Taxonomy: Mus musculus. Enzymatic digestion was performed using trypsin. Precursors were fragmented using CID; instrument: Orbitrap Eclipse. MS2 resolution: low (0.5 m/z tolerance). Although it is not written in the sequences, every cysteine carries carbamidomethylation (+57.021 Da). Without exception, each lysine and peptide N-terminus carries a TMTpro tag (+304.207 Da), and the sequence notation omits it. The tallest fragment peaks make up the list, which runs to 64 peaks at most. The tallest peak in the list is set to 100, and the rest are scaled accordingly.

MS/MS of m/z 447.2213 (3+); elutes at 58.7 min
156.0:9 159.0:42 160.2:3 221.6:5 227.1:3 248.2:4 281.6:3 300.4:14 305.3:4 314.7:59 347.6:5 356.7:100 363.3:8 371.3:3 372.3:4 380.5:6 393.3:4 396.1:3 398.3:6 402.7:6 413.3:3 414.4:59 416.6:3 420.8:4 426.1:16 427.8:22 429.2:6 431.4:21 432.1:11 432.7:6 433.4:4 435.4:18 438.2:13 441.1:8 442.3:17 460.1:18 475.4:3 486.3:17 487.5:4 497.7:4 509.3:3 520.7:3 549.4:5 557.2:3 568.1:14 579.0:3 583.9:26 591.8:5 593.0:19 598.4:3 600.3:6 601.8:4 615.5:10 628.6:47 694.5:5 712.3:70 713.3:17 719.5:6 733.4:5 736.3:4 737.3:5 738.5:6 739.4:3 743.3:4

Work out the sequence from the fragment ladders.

Precursor at m/z 447.2213 and 3+, hence neutral mass 1338.642 Da.

The y series goes from the C-terminus, and its starting value is water plus a proton (19.018):
y1 156.0: +137.0 = H
y3 300.4: +144.4 = a gap that fits G + S (order open)
y4 486.3: +185.9 = W
y5 615.5: +129.2 = E
y6 712.3: +96.8 = P
Between the last y ion and the whole peptide (MH+): 627.3 = a gap that fits C(+57.02) + Y, or H + W, after taking off the terminal +304.21 (order open)

Stepping through the b ions from the N-terminus, beginning from a proton (1.007):
b1 442.3: +441.3 = H with the terminal +304.21
b2 628.6: +186.3 = W

Putting the steps together: HWPEW[144.4 Da]H. This is not a full sequence.

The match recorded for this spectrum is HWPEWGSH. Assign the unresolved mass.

GS weighs 144.053, for the gap of 144.4.
Calculated mass 1338.643 Da; observed 1338.642 Da.

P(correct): 99%
Ion assignments: 156.0 is y1 | 300.4 is y3 | 486.3 is y4 | 615.5 is y5 | 712.3 is y6 | 356.7 is y6^2 | 442.3 is b1 | 628.6 is b2 | 314.7 is b2^2 | 363.3 is b3^2 | 427.8 is b4^2 | 593.0 is b7^2 | 583.9 is b7-18^2 | 414.4 is a1 | 159.0 is Imm-W | 713.3 is y6 isotope